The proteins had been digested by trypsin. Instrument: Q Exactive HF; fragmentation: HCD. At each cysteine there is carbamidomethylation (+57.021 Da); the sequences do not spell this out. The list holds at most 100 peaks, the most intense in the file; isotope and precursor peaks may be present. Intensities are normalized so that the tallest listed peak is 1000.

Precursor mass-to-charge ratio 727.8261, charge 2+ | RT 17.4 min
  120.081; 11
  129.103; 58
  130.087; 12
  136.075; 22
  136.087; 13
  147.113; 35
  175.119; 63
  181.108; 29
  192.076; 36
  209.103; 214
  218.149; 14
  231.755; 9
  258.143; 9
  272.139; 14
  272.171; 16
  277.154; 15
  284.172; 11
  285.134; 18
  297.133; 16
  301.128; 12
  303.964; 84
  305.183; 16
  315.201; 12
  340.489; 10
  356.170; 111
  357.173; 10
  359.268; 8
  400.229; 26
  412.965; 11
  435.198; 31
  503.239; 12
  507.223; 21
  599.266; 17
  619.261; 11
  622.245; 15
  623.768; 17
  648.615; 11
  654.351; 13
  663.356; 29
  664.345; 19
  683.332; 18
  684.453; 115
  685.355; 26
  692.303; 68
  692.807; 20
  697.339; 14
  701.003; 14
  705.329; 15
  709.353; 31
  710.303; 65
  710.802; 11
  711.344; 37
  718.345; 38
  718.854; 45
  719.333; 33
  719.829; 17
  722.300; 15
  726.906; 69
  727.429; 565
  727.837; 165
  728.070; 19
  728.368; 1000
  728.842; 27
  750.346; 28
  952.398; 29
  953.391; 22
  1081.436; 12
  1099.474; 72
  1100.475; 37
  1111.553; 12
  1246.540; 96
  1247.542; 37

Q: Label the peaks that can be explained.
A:
147.113: y1
218.149: y2
507.223: y4
622.245: y5
750.346: y6
952.398: y8
1099.474: y9
1246.540: y10
623.768: y10++
692.303: y11++
209.103: b2
356.170: b3
503.239: b4
619.261: b10++
129.103: y1-H2O
130.087: y1-NH3
181.108: a2
285.134: int. HF
120.081: Imm-F
357.173: b3 iso1
692.807: y11++ iso1
1100.475: y9 iso1
1247.542: y10 iso1

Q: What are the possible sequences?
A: AHFFSDKDECAK
Estimated confidence: confident

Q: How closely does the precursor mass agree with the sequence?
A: The expected m/z is 727.8221, making the error +5.5 ppm.

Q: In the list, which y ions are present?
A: y1, y2, y4, y5, y6, y8, y9, y10 and y11.

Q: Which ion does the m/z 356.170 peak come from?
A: The ion b3 gives the peak at m/z 356.170; it corresponds to the first 3 residues (AHF), charge 1+.

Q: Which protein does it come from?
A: Tolloid-like protein 2 (TLL2, Q9Y6L7), residues 727 to 738.